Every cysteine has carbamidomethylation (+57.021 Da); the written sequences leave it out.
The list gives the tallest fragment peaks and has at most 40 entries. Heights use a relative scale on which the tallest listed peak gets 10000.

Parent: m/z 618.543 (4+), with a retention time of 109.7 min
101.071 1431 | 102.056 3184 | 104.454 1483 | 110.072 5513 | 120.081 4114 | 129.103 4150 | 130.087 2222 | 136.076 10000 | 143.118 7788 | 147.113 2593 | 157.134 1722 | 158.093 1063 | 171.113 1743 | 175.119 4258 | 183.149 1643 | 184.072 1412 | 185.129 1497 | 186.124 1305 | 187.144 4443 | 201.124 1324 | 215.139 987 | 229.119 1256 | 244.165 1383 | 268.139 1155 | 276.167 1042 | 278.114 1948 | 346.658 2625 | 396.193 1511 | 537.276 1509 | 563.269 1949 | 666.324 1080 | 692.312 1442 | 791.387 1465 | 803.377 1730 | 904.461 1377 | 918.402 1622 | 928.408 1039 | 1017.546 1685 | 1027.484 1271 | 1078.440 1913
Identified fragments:
* 175.119 = y1
* 537.276 = y4
* 666.324 = y5
* 803.377 = y6
* 918.402 = y7
* 1078.440 = y8
* 563.269 = b5
* 692.312 = b6
* 346.658 = b6²⁺
* 791.387 = b7
* 396.193 = b7²⁺
* 904.461 = b8
* 1017.546 = b9
* 158.093 = y1-NH3
* 201.124 = internal EV-CO
* 229.119 = internal EV
* 278.114 = internal YN
* 101.071 = Imm-Q
* 102.056 = Imm-E
* 110.072 = Imm-H
* 136.076 = Imm-Y
Interpretation: DGRPHEVLIYNVCDHEQAYR
Estimated probability: 99%
Formula: C106H159N33O34S; Theoretical neutral mass: 2470.1448 Da; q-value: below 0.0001; Protein: Saccharopine dehydrogenase (L490_3943, A0ABR4RAM7); Protein positions: 326-345; Species: Bordetella bronchiseptica; Neutral mass: 2470.143 Da; Residues the ladder does not order: D1-H5, Y10-V12, Q17-Y19

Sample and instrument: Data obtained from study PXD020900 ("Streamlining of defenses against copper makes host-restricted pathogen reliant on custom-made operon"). Sample source (organism): Bordetella bronchiseptica. Experimental condition: material: cells; medium: Stainer-Scholte medium. Protein cleavage by trypsin. For these measurements the instrument was Q Exactive.